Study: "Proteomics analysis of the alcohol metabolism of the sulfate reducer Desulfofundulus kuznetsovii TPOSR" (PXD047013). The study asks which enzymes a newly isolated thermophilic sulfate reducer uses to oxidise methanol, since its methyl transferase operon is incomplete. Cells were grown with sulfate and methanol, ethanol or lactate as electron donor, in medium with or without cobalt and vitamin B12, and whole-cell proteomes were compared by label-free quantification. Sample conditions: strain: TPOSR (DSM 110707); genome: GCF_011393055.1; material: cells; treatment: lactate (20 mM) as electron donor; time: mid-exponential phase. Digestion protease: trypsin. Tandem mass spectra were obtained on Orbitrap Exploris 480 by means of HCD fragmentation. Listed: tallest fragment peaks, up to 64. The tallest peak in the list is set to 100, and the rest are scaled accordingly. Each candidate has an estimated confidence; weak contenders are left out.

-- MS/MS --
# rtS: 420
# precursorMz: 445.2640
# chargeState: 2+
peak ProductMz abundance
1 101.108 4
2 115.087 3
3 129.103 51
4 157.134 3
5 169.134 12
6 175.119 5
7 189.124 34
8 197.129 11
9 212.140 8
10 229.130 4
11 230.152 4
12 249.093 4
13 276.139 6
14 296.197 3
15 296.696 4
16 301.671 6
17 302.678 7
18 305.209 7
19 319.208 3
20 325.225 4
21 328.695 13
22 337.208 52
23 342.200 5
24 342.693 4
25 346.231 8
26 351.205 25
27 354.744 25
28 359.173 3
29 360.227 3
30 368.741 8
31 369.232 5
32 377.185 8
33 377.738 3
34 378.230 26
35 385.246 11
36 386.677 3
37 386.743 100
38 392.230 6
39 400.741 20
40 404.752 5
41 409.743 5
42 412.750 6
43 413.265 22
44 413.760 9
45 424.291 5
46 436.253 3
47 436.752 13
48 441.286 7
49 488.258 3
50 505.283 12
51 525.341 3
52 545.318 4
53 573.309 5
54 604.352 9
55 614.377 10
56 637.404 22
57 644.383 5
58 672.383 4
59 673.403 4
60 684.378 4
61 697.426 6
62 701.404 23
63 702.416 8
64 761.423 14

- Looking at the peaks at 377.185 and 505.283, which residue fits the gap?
  Here the gap is 128.098, a match for lysine (K) with its residue mass of 128.095.

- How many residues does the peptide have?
  A total of 8 residues.

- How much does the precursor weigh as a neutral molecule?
  Multiplying (m/z − 1.00728) by 2 gives a neutral mass of 888.513 Da.

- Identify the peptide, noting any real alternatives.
  KM(+15.99)TKPVVA [99%]

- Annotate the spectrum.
  101.108 a1+ | 189.124 y2+ | 212.140 b2-CH4SO+ | 276.139 b2+ | 296.197 internal-PVV | 301.671 b5++ | 325.225 internal-KPV | 342.200 b6-H2O++ | 342.693 b6-NH3++ | 351.205 b6++ | 359.173 b3-H2O+ | 377.185 b3+ | 385.246 y4+ | 392.230 b7-NH3++ | 400.741 b7++ | 413.265 prec-CH4SO++ | 424.291 internal-KPVV | 436.752 prec-NH3++ | 441.286 b4-CH4SO+ | 488.258 b4-NH3+ | 505.283 b4+ | 637.404 b6-CH4SO+ | 684.378 b6-NH3+ | 697.426 y7-CH4SO+ | 701.404 b6+ | 761.423 y7+